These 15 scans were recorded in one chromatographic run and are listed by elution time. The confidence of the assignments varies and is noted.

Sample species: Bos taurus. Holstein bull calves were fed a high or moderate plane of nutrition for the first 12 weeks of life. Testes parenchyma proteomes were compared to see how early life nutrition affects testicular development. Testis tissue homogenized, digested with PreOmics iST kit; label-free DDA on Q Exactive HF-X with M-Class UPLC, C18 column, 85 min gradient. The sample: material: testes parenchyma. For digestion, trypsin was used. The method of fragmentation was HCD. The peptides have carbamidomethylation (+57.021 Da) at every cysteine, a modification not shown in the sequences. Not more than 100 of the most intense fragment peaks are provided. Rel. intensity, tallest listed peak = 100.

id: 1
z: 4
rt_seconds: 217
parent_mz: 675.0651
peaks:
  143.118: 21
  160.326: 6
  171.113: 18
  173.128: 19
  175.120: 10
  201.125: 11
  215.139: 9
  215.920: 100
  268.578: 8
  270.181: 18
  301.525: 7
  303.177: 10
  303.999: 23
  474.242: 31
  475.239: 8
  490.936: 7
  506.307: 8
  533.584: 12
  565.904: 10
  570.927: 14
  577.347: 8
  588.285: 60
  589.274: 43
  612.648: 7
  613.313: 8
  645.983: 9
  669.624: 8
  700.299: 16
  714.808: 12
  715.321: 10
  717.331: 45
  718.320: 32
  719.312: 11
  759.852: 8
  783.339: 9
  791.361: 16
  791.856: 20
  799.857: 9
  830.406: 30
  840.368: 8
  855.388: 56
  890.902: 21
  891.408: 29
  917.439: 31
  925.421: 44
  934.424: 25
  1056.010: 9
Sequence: AVVVHAGEDDM[Oxidation]GRGGNQASLENGNAGR (confident, 99%)
Monoisotopic mass: 2696.2321 Da
What each peak is: 175.120 [y1], 303.177 [y3], 474.242 [y5], 588.285 [y6], 717.331 [y7], 830.406 [y8], 917.439 [y9], 171.113 [b2], 270.181 [b3], 506.307 [b5], 577.347 [b6], 791.361 [b16^2], 855.388 [b17^2], 890.902 [b18^2], 934.424 [b19^2], 700.299 [y7-NH3], 925.421 [b19-H2O^2], 143.118 [a2], 173.128 [SL-CO internal], 201.125 [SL internal], 791.856 [b16^2 M+1], 891.408 [b18^2 M+1]

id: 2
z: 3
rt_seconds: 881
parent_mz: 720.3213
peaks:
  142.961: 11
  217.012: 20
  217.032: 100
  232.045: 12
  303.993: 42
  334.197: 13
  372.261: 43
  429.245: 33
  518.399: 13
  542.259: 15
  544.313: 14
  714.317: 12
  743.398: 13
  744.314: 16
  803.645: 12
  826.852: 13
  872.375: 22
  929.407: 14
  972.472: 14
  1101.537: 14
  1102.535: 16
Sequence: AREEEEQGEEGGDGAAGDPKK (fairly confident, 90%)
Monoisotopic mass: 2157.9410 Da
What each peak is: 372.261 [y3], 544.313 [y5], 743.398 [y8], 972.472 [y11], 1101.537 [y12], 744.314 [b6], 872.375 [b7], 929.407 [b8], 542.259 [y12-H2O^2], 714.317 [precursor-H2O^3], 1102.535 [y12 M+1]

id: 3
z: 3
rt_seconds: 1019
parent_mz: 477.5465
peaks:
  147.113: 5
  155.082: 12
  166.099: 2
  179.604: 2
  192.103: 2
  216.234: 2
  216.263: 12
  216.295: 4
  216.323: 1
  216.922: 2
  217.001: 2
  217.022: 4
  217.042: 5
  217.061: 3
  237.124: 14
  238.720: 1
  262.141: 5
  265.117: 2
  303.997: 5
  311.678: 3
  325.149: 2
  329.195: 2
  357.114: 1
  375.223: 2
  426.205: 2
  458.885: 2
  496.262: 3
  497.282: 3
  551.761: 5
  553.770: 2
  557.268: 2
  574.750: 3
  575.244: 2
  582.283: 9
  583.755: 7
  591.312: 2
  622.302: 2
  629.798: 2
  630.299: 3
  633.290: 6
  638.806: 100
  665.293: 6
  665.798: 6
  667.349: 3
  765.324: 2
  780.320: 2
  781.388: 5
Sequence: TYDRDNSGM[Oxidation]IDK (confident, 99%)
Monoisotopic mass: 1429.6144 Da
What each peak is: 147.113 [y1], 262.141 [y2], 375.223 [y3], 583.755 [y10^2], 665.293 [y11^2], 265.117 [b2], 765.324 [b6], 179.604 [y3-NH3^2], 325.149 [y6-NH3^2], 551.761 [y10-CH4SO^2], 574.750 [y10-H2O^2], 575.244 [y10-NH3^2], 633.290 [y11-CH4SO^2], 237.124 [a2], 665.798 [y11^2 M+1]

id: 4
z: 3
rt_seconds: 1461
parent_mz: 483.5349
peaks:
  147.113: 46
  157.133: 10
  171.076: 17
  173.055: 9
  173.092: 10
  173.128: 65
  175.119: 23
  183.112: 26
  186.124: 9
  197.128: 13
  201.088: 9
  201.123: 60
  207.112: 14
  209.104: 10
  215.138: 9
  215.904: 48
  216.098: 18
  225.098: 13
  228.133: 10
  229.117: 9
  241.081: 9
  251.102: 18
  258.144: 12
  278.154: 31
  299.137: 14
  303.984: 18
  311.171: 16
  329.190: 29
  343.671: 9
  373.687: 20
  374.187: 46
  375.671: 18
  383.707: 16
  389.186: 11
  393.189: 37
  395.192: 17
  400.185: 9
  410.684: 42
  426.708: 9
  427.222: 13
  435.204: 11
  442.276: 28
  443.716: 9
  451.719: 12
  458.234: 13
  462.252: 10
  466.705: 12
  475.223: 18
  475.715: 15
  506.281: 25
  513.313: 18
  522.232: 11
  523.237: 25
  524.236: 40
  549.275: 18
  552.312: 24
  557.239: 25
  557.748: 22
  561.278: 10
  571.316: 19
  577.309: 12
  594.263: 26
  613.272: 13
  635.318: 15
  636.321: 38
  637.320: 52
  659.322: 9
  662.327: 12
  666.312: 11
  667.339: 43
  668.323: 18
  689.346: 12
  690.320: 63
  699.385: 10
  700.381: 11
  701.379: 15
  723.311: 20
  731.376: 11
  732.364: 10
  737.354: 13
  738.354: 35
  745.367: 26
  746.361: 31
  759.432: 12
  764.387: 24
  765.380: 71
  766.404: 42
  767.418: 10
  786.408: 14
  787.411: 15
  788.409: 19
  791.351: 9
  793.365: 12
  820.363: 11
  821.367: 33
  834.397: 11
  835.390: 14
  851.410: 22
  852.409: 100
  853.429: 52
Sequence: GDYYEAHQM[Oxidation]YR (fairly confident, 90%)
Monoisotopic mass: 1447.5827 Da
What each peak is: 175.119 [y1], 613.272 [y4], 375.671 [y5^2], 821.367 [y6], 475.715 [y7^2], 557.239 [y8^2], 173.055 [b2], 549.275 [y4-CH4SO], 343.671 [y5-CH4SO^2], 466.705 [y7-H2O^2]

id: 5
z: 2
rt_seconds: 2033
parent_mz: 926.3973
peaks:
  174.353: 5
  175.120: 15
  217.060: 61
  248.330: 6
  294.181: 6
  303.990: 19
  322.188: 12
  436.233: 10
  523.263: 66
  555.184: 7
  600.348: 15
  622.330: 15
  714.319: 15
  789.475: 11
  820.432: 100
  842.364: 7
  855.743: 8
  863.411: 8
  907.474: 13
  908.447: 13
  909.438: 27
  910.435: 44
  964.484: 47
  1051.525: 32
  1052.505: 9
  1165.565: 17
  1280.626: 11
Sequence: DNGGDNNNSGSPTVSNFR (confident, 99%)
Monoisotopic mass: 1850.7779 Da
What each peak is: 175.120 [y1], 322.188 [y2], 436.233 [y3], 523.263 [y4], 622.330 [y5], 820.432 [y7], 907.474 [y8], 964.484 [y9], 1051.525 [y10], 1165.565 [y11], 555.184 [b6-H2O]

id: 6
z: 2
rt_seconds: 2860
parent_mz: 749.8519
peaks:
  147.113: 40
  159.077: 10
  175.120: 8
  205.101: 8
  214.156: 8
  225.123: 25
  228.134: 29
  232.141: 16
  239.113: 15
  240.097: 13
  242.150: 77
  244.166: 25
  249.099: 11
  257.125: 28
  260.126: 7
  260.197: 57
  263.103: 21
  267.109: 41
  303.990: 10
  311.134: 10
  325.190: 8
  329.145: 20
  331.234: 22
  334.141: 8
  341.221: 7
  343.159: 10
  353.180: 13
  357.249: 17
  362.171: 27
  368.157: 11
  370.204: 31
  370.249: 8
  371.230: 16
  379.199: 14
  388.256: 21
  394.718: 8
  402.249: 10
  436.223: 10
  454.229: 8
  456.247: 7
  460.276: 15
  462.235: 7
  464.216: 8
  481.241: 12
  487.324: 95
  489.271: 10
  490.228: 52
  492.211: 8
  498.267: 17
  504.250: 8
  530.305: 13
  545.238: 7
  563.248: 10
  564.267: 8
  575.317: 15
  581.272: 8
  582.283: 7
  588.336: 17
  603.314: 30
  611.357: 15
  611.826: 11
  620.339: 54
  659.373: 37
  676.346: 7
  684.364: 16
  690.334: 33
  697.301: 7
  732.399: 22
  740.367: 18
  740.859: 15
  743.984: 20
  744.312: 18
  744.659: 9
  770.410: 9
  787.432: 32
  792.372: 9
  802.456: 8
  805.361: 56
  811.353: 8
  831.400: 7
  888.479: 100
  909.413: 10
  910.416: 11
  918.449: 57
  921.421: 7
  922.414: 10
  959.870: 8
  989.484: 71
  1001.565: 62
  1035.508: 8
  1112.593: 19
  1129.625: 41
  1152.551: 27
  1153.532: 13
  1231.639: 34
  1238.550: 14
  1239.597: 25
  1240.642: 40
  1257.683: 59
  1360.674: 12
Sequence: TGTSYALDCGAGIGR (confident, 99%)
Monoisotopic mass: 1497.6882 Da
What each peak is: 175.120 [y1], 232.141 [y2], 402.249 [y4], 530.305 [y6], 690.334 [y7], 805.361 [y8], 918.449 [y9], 989.484 [y10], 1152.551 [y11], 1239.597 [y12], 159.077 [b2], 260.126 [b3], 329.145 [b4-H2O], 492.211 [b5-H2O], 563.248 [b6-H2O], 740.859 [precursor-H2O^2]
Further peaks fit a co-eluting peptide: LQQQLTQAQEALK, charge 2, m/z 749.92; its peaks: 147.113 [y1], 242.150 [b2], 260.197 [y2], 331.234 [y3], 460.276 [y4], 498.267 [b4], 588.336 [y5], 611.357 [b5], 659.373 [y6], 787.432 [y7], 888.479 [y8], 1001.565 [y9], 1129.625 [y10], 1257.683 [y11]

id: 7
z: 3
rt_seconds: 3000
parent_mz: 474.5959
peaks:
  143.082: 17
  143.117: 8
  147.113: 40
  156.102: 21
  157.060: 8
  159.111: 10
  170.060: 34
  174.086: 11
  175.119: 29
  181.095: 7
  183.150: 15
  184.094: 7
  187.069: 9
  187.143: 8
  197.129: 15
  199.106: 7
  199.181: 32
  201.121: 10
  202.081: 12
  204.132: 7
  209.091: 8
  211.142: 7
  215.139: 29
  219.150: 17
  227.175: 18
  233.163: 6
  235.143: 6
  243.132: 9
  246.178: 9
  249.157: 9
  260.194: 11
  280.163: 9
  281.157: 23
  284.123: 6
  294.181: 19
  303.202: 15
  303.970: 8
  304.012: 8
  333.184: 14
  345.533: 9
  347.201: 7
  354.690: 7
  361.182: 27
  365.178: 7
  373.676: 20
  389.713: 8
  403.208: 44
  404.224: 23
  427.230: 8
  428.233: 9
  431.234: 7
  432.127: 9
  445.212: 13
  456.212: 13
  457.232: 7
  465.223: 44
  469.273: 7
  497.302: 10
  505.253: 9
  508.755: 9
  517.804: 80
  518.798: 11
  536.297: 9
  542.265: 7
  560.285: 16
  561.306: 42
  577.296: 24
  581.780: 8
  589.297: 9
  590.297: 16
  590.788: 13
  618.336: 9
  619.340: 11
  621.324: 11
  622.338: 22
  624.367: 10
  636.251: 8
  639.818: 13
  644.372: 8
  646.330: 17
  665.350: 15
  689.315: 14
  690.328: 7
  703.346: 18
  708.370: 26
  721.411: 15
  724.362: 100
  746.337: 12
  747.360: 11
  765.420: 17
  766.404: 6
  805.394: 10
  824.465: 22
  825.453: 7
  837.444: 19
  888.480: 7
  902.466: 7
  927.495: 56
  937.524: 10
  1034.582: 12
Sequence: NSSVPLAEHLQVK (fairly confident, 90%)
Monoisotopic mass: 1420.7674 Da
What each peak is: 147.113 [y1], 246.178 [y2], 624.367 [y5], 824.465 [y7], 937.524 [y8], 469.273 [y8^2], 1034.582 [y9], 517.804 [y9^2], 202.081 [b2], 404.224 [y7-NH3^2], 174.086 [a2]

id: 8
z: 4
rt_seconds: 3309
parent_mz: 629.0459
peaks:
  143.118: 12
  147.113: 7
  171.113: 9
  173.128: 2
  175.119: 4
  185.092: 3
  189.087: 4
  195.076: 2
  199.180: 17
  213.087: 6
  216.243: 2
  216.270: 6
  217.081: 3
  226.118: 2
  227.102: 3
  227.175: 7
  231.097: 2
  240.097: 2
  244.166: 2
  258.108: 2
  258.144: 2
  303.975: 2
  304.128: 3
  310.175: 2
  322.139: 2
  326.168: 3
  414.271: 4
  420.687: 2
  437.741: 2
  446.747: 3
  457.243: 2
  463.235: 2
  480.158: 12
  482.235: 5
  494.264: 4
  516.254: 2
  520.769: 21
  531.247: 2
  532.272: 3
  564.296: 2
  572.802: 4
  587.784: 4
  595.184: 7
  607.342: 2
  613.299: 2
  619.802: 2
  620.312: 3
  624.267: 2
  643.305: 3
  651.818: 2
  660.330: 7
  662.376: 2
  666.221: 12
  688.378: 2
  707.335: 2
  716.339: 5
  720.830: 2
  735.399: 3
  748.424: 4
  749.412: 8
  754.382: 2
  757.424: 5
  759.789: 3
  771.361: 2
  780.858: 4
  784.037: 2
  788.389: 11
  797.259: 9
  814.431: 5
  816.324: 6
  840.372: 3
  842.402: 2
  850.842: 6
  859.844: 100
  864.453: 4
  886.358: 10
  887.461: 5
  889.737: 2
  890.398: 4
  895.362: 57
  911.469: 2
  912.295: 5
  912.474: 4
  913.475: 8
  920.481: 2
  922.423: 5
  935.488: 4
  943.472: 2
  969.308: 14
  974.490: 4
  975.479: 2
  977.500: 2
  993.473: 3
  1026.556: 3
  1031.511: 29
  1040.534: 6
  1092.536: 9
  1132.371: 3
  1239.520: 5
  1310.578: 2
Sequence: M[Oxidation]QAHIQDLEEQLDEEEGARQK (fairly confident, 90%)
Monoisotopic mass: 2512.1500 Da
What each peak is: 147.113 [y1], 688.378 [y6], 531.247 [y9^2], 587.784 [y10^2], 651.818 [y11^2], 716.339 [y12^2], 780.858 [y13^2], 840.372 [b7], 420.687 [b7^2], 258.144 [y2-NH3], 643.305 [y11-NH3^2], 707.335 [b6-H2O]

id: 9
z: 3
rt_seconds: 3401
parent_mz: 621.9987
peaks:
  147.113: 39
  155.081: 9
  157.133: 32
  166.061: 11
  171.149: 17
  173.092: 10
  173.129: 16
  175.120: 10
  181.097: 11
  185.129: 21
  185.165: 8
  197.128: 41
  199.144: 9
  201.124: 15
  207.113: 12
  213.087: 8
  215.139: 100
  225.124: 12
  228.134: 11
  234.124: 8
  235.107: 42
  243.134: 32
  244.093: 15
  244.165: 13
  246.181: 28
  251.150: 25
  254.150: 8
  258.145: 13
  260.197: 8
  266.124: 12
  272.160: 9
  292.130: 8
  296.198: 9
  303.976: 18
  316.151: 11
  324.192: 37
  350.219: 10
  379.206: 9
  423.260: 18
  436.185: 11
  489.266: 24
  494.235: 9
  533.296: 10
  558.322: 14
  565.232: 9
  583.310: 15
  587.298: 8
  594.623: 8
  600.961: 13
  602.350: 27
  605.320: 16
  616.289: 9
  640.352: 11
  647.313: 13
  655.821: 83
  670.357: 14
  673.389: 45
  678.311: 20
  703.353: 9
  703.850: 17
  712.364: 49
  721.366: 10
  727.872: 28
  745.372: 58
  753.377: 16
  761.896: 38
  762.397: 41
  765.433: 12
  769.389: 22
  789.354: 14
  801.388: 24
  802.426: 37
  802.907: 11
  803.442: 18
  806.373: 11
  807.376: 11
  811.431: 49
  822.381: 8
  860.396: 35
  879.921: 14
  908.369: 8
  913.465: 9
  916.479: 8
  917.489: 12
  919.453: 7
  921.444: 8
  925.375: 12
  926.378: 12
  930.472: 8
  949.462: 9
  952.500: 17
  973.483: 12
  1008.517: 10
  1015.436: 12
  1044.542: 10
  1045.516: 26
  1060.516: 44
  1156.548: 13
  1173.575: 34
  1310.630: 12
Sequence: EIVVIHQDQEALNEVK (confident, 99%)
Monoisotopic mass: 1862.9738 Da
What each peak is: 147.113 [y1], 246.181 [y2], 489.266 [y4], 602.350 [y5], 673.389 [y6], 802.426 [y7], 1045.516 [y9], 1173.575 [y10], 1310.630 [y11], 655.821 [y11^2], 712.364 [y12^2], 761.896 [y13^2], 811.431 [y14^2], 243.134 [b2], 913.465 [y8-NH3], 1156.548 [y10-NH3], 647.313 [y11-NH3^2], 703.353 [y12-H2O^2], 703.850 [y12-NH3^2], 753.377 [y13-NH3^2], 225.124 [b2-H2O], 324.192 [b3-H2O], 423.260 [b4-H2O], 916.479 [b8-H2O], 1044.542 [b9-H2O], 801.388 [b14-NH3^2], 215.139 [a2], 171.149 [VV-CO internal], 199.144 [VV internal], 228.134 [LN internal], 244.093 [QD internal], 251.150 [IH internal], 266.124 [HQ internal], 350.219 [VIH internal], 379.206 [IHQ internal], 494.235 [IHQD internal], 762.397 [y13^2 M+1]
Further peaks fit a co-eluting peptide: ALSLDPDSGELK, charge 2, m/z 622.82; its peaks: 185.129 [b2], 260.197 [y2], 272.160 [b3], 533.296 [y5], 745.372 [y7], 860.396 [y8], 973.483 [y9], 1060.516 [y10]

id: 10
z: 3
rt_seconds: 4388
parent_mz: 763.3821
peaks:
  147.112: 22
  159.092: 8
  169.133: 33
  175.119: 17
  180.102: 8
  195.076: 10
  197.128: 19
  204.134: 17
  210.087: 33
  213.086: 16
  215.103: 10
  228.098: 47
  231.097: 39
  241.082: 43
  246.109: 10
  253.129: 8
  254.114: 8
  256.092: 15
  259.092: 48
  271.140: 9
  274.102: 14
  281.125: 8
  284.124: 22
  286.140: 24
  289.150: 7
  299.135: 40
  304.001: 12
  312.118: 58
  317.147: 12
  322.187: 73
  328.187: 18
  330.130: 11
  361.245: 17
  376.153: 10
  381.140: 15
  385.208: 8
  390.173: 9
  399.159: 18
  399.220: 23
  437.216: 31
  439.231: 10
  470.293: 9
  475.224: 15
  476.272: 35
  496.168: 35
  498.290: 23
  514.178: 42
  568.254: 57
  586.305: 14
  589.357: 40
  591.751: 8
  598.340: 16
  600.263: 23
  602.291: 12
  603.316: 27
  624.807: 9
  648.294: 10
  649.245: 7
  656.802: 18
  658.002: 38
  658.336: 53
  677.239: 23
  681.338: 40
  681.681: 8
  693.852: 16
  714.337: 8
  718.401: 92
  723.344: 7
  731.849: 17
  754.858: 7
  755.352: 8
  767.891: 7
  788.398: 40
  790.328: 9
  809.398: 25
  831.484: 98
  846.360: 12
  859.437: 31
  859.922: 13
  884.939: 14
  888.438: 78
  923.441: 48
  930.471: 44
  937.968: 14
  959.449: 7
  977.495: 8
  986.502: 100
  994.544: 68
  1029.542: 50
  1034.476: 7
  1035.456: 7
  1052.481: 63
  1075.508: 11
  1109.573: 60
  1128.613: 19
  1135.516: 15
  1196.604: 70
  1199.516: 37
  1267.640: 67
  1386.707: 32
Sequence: GSTAPVGGGAFPTISTREPWDGK (fairly confident, 90%)
Monoisotopic mass: 2287.1233 Da
What each peak is: 147.112 [y1], 204.134 [y2], 602.291 [y5], 1075.508 [y9], 1386.707 [y12], 693.852 [y12^2], 859.922 [y16^2], 888.438 [y17^2], 937.968 [y18^2], 986.502 [y19^2], 681.681 [y20^3], 246.109 [b3], 317.147 [b4], 977.495 [y19-H2O^2], 228.098 [b3-H2O], 299.135 [b4-H2O], 1034.476 [b21-NH3^2], 289.150 [a4], 159.092 [imm(W)]
Further peaks fit a co-eluting peptide: VDIM[Oxidation]ENQIMDFR, charge 2, m/z 763.85; its peaks: 175.119 [y1], 215.103 [b2], 322.187 [y2], 328.187 [b3], 437.216 [y3], 475.224 [b4], 568.254 [y4], 681.338 [y5], 809.398 [y6], 846.360 [b7], 923.441 [y7], 959.449 [b8], 1052.481 [y8], 1199.516 [y9]

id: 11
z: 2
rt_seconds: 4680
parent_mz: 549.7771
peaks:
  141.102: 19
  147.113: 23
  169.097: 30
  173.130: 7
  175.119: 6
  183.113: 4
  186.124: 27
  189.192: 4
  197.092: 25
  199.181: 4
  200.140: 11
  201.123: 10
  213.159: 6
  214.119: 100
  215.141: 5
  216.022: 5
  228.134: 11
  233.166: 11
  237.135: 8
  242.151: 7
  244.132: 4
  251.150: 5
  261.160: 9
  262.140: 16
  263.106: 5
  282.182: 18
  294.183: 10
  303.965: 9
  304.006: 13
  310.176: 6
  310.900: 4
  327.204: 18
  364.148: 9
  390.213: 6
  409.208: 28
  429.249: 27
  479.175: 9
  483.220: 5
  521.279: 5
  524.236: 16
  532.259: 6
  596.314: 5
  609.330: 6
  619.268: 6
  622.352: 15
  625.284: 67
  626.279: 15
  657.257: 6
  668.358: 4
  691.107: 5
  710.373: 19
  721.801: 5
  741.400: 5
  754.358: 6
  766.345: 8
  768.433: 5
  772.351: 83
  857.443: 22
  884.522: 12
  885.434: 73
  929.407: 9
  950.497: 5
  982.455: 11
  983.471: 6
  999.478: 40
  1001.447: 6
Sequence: VNLFTDFDK (confident, 99%)
Monoisotopic mass: 1097.5393 Da
What each peak is: 147.113 [y1], 262.140 [y2], 409.208 [y3], 524.236 [y4], 625.284 [y5], 772.351 [y6], 885.434 [y7], 999.478 [y8], 214.119 [b2], 327.204 [b3], 244.132 [y2-H2O], 982.455 [y8-NH3], 197.092 [b2-NH3], 310.176 [b3-NH3], 186.124 [a2], 200.140 [NL-CO internal], 228.134 [NL internal], 233.166 [LF-CO internal], 261.160 [LF internal], 364.148 [FTD internal], 479.175 [TDFD internal]

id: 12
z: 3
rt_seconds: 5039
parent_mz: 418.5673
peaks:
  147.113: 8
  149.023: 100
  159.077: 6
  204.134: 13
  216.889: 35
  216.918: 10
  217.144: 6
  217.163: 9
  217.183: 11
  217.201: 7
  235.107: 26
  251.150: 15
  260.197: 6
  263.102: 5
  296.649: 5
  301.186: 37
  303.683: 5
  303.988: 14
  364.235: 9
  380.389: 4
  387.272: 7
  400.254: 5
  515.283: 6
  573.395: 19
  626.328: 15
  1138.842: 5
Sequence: LHLFDIDVPGK (confident, 99%)
Monoisotopic mass: 1252.6816 Da
What each peak is: 147.113 [y1], 204.134 [y2], 301.186 [y3], 400.254 [y4], 515.283 [y5], 251.150 [b2], 364.235 [b3], 626.328 [b5]

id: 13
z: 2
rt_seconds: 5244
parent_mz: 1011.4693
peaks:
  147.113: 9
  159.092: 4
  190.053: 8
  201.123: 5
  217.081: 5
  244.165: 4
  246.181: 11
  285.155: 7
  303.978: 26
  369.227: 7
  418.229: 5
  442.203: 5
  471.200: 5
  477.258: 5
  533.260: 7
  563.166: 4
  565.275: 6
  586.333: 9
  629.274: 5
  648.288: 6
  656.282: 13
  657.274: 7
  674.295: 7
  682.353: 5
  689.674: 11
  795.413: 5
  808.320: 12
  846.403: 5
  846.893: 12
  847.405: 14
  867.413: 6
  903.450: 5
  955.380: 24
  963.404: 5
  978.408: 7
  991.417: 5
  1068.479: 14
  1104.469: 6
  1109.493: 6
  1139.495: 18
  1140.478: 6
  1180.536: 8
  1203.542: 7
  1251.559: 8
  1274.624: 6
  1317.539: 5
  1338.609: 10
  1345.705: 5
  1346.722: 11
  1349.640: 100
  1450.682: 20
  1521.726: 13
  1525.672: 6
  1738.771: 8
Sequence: TDLPAWSAAM[Oxidation]DAGLEAMQK (leaning, 65%); alternatively TDLPAWSAAMDAGLEAM[Oxidation]QK (doubtful, 20%)
Positional isomers that this scan does not fully resolve.
What each peak is (best match): 147.113 [y1], 477.258 [y4], 1109.493 [y10], 1180.536 [y11], 1251.559 [y12], 1338.609 [y13], 846.893 [y16^2], 903.450 [y17^2], 217.081 [b2], 159.092 [imm(W)]

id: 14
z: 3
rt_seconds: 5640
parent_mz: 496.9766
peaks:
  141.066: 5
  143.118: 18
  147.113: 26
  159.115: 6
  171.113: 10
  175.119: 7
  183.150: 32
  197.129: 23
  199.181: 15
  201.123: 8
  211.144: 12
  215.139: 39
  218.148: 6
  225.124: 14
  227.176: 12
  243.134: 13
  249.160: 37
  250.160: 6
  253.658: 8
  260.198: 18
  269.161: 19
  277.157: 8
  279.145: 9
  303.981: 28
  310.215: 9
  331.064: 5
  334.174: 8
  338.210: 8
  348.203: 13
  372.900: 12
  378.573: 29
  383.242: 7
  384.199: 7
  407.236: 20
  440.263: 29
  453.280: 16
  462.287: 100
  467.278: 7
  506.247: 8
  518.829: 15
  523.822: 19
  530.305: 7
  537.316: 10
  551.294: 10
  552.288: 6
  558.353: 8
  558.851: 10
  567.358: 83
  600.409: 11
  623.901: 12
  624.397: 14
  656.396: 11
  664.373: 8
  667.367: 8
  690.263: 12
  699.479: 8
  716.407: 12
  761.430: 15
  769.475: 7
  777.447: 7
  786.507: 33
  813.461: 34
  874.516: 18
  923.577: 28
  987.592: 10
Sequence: ELIPIHSVNLLLK (confident, 99%)
Monoisotopic mass: 1487.9076 Da
What each peak is: 147.113 [y1], 260.198 [y2], 600.409 [y5], 699.479 [y6], 786.507 [y7], 923.577 [y8], 462.287 [y8^2], 518.829 [y9^2], 567.358 [y10^2], 378.573 [y10^3], 623.901 [y11^2], 243.134 [b2], 453.280 [y8-H2O^2], 558.353 [y10-H2O^2], 225.124 [b2-H2O], 338.210 [b3-H2O], 215.139 [a2], 183.150 [IP-CO internal], 199.181 [LI-CO internal], 211.144 [IP internal], 227.176 [LI internal], 348.203 [PIH internal], 558.851 [y10-H2O^2 M+1], 624.397 [y11^2 M+1]

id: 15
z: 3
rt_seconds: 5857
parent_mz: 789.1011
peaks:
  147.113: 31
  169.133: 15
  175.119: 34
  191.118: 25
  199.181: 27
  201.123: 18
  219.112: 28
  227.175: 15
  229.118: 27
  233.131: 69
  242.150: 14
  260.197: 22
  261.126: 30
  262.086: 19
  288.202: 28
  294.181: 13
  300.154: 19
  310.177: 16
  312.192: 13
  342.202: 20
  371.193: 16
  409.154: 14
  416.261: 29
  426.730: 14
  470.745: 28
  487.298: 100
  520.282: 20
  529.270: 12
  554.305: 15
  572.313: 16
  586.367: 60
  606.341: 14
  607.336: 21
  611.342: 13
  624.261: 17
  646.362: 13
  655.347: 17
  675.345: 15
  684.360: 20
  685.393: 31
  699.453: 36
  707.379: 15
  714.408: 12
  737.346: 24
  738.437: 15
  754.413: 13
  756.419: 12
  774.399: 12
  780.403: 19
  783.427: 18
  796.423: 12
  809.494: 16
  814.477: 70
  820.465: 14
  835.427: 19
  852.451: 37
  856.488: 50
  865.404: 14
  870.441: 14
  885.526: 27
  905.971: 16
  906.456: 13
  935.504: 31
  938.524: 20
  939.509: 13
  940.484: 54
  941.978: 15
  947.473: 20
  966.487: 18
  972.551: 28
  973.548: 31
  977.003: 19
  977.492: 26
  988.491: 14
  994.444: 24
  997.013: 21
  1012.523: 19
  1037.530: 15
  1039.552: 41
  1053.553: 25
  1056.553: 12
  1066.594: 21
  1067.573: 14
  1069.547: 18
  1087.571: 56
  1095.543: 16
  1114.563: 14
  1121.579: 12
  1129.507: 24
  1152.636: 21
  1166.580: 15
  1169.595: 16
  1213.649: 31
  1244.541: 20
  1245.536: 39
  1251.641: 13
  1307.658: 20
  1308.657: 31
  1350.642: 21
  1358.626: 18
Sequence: QRVEAAVGEVLFQEAHEVILK (confident, 99%)
Monoisotopic mass: 2364.2801 Da
What each peak is: 147.113 [y1], 260.197 [y2], 738.437 [y6], 809.494 [y7], 938.524 [y8], 1066.594 [y9], 1213.649 [y10], 607.336 [y10^2], 655.347 [b6], 754.413 [b7], 940.484 [b9], 470.745 [b9^2], 1039.552 [b10], 520.282 [b10^2], 1152.636 [b11], 947.473 [b17^2], 997.013 [b18^2], 1053.553 [b19^2], 988.491 [b18-NH3^2], 783.427 [precursor-NH3^3], 242.150 [AAV internal], 300.154 [VEA internal], 342.202 [EVL internal], 371.193 [VEAA internal]
Further peaks fit a co-eluting peptide: M[Oxidation]LPTIIADNAGYDSADLVAQLR, charge 3, m/z 788.40; its peaks: 175.119 [y1], 261.126 [b2], 288.202 [y2], 416.261 [y3], 487.298 [y4], 572.313 [b5], 586.367 [y5], 685.393 [b6], 699.453 [y6], 814.477 [y7], 972.551 [y9], 1087.571 [y10], 1307.658 [y12]